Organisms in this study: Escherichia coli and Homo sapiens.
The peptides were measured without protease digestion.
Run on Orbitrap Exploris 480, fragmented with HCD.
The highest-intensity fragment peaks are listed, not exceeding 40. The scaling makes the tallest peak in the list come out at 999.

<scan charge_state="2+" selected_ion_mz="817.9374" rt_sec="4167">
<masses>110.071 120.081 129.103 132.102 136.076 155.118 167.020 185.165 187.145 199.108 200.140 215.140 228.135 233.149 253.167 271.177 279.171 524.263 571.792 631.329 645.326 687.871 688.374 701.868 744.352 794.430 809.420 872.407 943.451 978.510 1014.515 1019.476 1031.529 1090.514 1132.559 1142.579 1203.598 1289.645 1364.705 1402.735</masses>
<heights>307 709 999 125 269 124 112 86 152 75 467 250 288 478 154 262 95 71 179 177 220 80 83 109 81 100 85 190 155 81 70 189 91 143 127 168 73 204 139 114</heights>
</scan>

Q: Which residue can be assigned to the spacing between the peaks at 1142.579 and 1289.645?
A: A residue mass of 147.068, that of phenylalanine (F), matches the observed gap of 147.066.

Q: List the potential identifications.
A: AKAPFAAHGYGAFLTL, probability 99%

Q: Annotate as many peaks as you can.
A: 110.071: Imm-H, 120.081: Imm-F, 132.102: y1, 136.076: Imm-Y, 200.140: b2, 215.140: y2-H2O, 233.149: y2, 253.167: b3-H2O, 271.177: b3, 524.263: int(PFAAH), 571.792: b12^2, 645.326: b13^2, 701.868: b14^2, 794.430: b8, 809.420: parent-NH3^2, 978.510: y9, 1014.515: b10, 1031.529: y10-H2O, 1142.579: b12, 1289.645: b13, 1364.705: y13, 1402.735: b14

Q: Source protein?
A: Proteasome subunit beta type-2 (PSMB2, P49721, Homo sapiens), residues 125 to 140.

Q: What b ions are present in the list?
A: b2, b3, b8, b10, b12, b13 and b14.

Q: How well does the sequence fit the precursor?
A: A theoretical m/z of 817.9381 puts the error at -0.9 ppm.

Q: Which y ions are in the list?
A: y1, y2, y9 and y13.